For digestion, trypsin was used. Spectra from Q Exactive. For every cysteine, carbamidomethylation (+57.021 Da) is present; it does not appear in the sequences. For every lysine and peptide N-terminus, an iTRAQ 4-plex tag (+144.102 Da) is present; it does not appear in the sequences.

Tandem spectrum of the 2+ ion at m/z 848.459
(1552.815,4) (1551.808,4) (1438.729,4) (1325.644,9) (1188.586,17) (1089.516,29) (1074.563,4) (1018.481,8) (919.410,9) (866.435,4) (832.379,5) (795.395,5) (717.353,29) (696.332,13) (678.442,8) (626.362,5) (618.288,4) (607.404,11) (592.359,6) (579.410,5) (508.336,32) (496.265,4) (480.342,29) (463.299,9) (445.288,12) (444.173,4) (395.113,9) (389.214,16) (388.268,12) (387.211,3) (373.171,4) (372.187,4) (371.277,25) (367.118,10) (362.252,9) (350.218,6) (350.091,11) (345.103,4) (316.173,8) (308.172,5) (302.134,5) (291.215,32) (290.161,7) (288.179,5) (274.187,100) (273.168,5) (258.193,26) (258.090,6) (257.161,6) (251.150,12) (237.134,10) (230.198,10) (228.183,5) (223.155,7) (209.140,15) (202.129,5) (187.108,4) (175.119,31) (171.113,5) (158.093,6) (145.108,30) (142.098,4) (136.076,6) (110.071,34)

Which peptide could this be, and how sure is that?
{"LLHVAVSDVNDDVR": "almost certain"}

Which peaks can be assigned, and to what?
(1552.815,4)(unknown) (1551.808,4)(unknown) (1438.729,4)(y13) (1325.644,9)(y12) (1188.586,17)(y11) (1089.516,29)(y10) (1074.563,4)(unknown) (1018.481,8)(y9) (919.410,9)(y8) (866.435,4)(unknown) (832.379,5)(y7) (795.395,5)(unknown) (717.353,29)(y6) (696.332,13)(unknown) (678.442,8)(b5) (626.362,5)(unknown) (618.288,4)(y5) (607.404,11)(b4) (592.359,6)(unknown) (579.410,5)(a4) (508.336,32)(b3) (496.265,4)(unknown) (480.342,29)(a3) (463.299,9)(unknown) (445.288,12)(unknown) (444.173,4)(internal DVND) (395.113,9)(unknown) (389.214,16)(y3) (388.268,12)(unknown) (387.211,3)(unknown) (373.171,4)(internal AVSD) (372.187,4)(y3-NH3) (371.277,25)(b2) (367.118,10)(unknown) (362.252,9)(unknown) (350.218,6)(internal LHV) (350.091,11)(unknown) (345.103,4)(internal NDD) (316.173,8)(unknown) (308.172,5)(internal HVA) (302.134,5)(internal VSD) (291.215,32)(unknown) (290.161,7)(unknown) (288.179,5)(unknown) (274.187,100)(y2) (273.168,5)(unknown) (258.193,26)(b1) (258.090,6)(unknown) (257.161,6)(y2-NH3) (251.150,12)(internal LH) (237.134,10)(internal HV) (230.198,10)(a1) (228.183,5)(unknown) (223.155,7)(internal LH-CO) (209.140,15)(internal HV-CO) (202.129,5)(unknown) (187.108,4)(internal VS) (175.119,31)(y1) (171.113,5)(internal VA) (158.093,6)(y1-NH3) (145.108,30)(tag ion) (142.098,4)(unknown) (136.076,6)(unknown) (110.071,34)(H immonium)

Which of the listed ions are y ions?
y1, y2, y3, y5, y6, y7, y8, y9, y10, y11, y12 and y13.

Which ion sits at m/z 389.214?
Ion y3 is the peak at m/z 389.214: the last 3 residues (DVR), charge 1+.